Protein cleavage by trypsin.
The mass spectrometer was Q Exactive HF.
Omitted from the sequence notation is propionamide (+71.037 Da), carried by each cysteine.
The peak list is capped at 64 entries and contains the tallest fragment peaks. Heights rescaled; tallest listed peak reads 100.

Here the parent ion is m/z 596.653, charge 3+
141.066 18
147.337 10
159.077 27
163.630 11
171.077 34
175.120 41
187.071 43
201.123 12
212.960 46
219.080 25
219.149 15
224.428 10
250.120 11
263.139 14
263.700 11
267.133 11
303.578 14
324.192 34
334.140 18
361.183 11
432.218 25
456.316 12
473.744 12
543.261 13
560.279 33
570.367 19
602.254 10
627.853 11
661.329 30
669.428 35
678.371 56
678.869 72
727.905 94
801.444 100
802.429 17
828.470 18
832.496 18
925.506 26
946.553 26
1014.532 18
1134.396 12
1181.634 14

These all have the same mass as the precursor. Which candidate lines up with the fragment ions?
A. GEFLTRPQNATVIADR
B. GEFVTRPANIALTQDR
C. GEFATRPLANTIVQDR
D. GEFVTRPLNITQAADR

Answer: D (GEFVTRPLNITQAADR).

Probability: 0.99
Annotated peaks:
159.077  a2
175.120  y1
187.071  b2
201.123  int VT
334.140  b3
361.183  y3
432.218  y4
543.261  y5-NH3
560.279  y5
627.853  y11^2+
661.329  y6
678.371  y12^2+
678.869  b12^2+
727.905  y13^2+
801.444  y14^2+
1014.532  b9